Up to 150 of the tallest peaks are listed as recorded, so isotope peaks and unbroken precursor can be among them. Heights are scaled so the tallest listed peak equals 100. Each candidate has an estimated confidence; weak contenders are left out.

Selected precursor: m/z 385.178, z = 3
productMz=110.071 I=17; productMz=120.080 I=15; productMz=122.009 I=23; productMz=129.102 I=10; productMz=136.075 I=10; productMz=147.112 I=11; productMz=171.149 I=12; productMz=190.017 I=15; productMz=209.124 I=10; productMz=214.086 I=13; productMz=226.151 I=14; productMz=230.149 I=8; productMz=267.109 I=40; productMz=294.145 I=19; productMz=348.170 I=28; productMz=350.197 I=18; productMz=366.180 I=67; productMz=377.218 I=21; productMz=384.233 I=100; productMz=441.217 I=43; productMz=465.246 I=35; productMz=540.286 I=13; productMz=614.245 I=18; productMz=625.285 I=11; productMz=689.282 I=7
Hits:
- HEVVC(+45.99)VFM(+15.99)K	99%
PTMs: methylthio (MMTS) blocking on C5 and oxidation on M8; Formula: C50H80N12O13S3; Calculated mass: 1152.5130 Da; Matched intensity: 63%; Cleavages seen: 7 of 8; Source protein: Novel secreted protein 16 (nsp-16, G3C8V7); Protein positions: 144-152; Protein's organism: Heligmosomoides polygyrus
Assigned peaks:
- b3, 366.180
- y3, 441.217
- b2, 267.109
- b4, 465.246
- b3-H2O, 348.170
- y3-CH4SO, 377.218
- y2, 294.145
- b5, 614.245
- imm H, 110.071
- imm F, 120.080
- y4, 540.286
- y5-CH4SO, 625.285
- y1, 147.112
- y1-H2O, 129.102
- y2-CH4SO, 230.149
- y5, 689.282

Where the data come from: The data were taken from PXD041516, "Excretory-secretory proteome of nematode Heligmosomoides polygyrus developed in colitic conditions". Taxonomy: Heligmosomoides polygyrus bakeri. Sample details: material: excretory-secretory products; time: L4 stage (6 days post infection). Digested with trypsin. These spectra were measured on LTQ Orbitrap Elite.